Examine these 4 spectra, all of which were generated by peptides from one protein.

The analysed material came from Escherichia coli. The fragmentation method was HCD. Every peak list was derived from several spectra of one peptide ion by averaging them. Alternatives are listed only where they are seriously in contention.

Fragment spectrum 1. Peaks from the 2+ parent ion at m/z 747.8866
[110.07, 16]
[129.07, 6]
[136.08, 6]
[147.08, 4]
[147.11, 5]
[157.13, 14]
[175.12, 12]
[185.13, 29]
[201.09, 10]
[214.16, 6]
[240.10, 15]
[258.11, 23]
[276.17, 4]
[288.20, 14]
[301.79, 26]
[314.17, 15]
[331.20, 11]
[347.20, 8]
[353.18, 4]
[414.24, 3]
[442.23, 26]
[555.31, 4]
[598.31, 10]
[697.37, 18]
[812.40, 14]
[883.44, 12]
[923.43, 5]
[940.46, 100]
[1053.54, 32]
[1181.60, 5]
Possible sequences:
1) IAEQIGADVNHATR (firm)
Fragment matches:
* 110.07 = Imm-H
* 129.07 = int. GA
* 157.13 = a2
* 175.12 = y1
* 185.13 = b2
* 201.09 = int. AE
* 240.10 = int. EQ-H2O
* 258.11 = int. EQ
* 276.17 = y2
* 314.17 = b3
* 347.20 = y3
* 414.24 = a4
* 442.23 = b4
* 555.31 = b5
* 598.31 = y5
* 697.37 = y6
* 812.40 = y7
* 883.44 = y8
* 923.43 = y9-NH3
* 940.46 = y9
* 1053.54 = y10
* 1181.60 = y11

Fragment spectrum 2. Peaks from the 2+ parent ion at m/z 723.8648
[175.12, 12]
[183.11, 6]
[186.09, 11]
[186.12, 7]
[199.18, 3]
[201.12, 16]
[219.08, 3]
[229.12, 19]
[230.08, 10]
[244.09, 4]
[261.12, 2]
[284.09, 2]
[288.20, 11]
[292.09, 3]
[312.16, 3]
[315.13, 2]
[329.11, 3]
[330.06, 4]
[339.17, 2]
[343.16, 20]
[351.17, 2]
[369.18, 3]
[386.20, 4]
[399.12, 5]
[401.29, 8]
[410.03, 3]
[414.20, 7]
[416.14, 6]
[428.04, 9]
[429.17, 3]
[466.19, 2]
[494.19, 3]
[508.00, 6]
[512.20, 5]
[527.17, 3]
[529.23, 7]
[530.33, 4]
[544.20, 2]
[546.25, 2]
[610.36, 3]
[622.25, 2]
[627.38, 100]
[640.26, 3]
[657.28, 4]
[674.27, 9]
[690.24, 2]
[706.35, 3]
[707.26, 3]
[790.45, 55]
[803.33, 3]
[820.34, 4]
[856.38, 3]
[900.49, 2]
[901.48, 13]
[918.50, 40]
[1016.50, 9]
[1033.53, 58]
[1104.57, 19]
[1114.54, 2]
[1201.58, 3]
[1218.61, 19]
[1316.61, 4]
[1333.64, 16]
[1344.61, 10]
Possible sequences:
1) IDNADQYPEILR (firm)
Fragment matches:
* 175.12 = y1
* 186.09 = int. NA
* 201.12 = a2
* 229.12 = b2
* 230.08 = int. DN
* 244.09 = int. DQ
* 261.12 = int. YP
* 288.20 = y2
* 315.13 = int. ADQ
* 343.16 = b3
* 386.20 = a4
* 401.29 = y3
* 414.20 = b4
* 416.14 = int. DNAD
* 429.17 = int. NADQ
* 512.20 = b5-NH3
* 529.23 = b5
* 530.33 = y4
* 610.36 = y5-NH3
* 627.38 = y5
* 640.26 = b6-NH3
* 657.28 = b6
* 790.45 = y6
* 803.33 = b7-NH3
* 820.34 = b7
* 900.49 = y7-H2O
* 901.48 = y7-NH3
* 918.50 = y7
* 1016.50 = y8-NH3
* 1033.53 = y8
* 1104.57 = y9
* 1201.58 = y10-NH3
* 1218.61 = y10
* 1316.61 = y11-NH3
* 1333.64 = y11

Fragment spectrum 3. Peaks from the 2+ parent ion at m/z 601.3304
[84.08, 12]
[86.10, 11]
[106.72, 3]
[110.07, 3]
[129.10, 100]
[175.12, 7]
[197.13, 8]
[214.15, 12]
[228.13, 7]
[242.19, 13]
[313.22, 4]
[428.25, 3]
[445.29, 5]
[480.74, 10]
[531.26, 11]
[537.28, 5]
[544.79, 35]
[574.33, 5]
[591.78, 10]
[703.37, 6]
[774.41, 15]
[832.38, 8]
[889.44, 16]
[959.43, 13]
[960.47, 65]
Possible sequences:
1) IKADAEEAARK (firm)
Fragment matches:
* 84.08 = Imm-K-NH3
* 86.10 = Imm-L/I
* 129.10 = y1-H2O
* 242.19 = b2
* 313.22 = b3
* 428.25 = b4
* 445.29 = y4
* 480.74 = y9^2
* 544.79 = y10^2
* 574.33 = y5
* 703.37 = y6
* 774.41 = y7
* 889.44 = y8
* 960.47 = y9

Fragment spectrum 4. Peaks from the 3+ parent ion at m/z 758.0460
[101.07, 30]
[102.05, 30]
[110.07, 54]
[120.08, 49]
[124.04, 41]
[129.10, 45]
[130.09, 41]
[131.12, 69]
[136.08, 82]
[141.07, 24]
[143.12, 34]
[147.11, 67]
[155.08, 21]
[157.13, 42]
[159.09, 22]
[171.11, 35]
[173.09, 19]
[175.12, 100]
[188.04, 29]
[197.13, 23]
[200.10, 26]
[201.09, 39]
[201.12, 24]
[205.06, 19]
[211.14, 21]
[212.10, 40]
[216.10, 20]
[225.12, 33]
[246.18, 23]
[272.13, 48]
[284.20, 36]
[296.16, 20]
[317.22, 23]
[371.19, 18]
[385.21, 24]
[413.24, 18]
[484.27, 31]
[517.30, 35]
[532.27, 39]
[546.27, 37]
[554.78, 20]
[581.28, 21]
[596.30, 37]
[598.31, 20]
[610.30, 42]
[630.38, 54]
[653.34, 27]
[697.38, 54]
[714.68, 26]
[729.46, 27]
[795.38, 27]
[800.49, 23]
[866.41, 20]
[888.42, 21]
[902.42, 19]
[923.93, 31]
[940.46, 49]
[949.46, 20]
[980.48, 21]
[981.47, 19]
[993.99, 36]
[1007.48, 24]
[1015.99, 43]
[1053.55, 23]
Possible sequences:
1) IQALAGWIAEQIGADVNHATR with a potassium ion in place of a proton (+37.956 Da) (unlocalised) (firm)
Fragment matches:
* 101.07 = Imm-Q
* 110.07 = Imm-H
* 159.09 = Imm-W
* 175.12 = y1
* 225.12 = b2-NH3
* 296.16 = b3-NH3
* 581.28 = y5-NH3
* 598.31 = y5
* 697.38 = y6
* 795.38 = y7-NH3
* 866.41 = y8-NH3
* 888.42 = y16^2
* 923.93 = y17^2
* 940.46 = y9
* 980.48 = y18^2
* 1007.48 = y19-NH3^2
* 1015.99 = y19^2
* 1053.55 = y10

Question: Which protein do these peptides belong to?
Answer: Glycine--tRNA ligase beta subunit (glyS, P00961).

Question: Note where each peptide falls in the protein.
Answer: IDNADQYPEILR (199-210), IKADAEEAARK (226-236), IQALAGWIAEQIGADVNHATR (368-388), IAEQIGADVNHATR (375-388).

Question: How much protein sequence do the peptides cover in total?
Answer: covered=44; length=689 residues; coverage=6%